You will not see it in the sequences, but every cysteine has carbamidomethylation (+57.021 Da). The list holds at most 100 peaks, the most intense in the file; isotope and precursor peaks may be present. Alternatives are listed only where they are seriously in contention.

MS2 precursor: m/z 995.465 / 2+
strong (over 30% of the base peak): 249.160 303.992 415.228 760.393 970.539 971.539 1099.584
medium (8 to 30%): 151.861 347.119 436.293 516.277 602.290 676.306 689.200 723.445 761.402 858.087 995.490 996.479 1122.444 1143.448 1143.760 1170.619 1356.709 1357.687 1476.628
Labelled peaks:
y5: 415.23
y6 +T: 516.28
y8 +PF: 760.39
y10 +PL: 970.54
y11 +E: 1099.58
y12 +A: 1170.62
y13 +W: 1356.71
b4: 347.12
y8 13C: 761.40
y10 13C: 971.54
Candidates:
- SSGDGTEWAEPLPFTPGGGK - good
Modifications: none | Elemental formula: C88H128N22O31 | Cleavages seen: 8 of 19 | Protein match: Striatin-3 isoform X1 (strn3, A0A8M2B571) | Organism: Danio rerio | Measured neutral mass: 1988.915 Da

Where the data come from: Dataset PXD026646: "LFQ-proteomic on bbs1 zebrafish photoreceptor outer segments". In terms of species, the sample is from Danio rerio. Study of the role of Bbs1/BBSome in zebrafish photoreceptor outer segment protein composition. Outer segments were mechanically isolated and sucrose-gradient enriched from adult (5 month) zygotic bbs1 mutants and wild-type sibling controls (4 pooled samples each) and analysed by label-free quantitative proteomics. Sample details: material: photoreceptor outer segments (retina); genotype: bbs1 knockout; time: adult, 5 months; extract: sucrose gradient enriched outer segments. Digestion protease: trypsin. Instrument used: Q Exactive HF. Fragmentation used: HCD.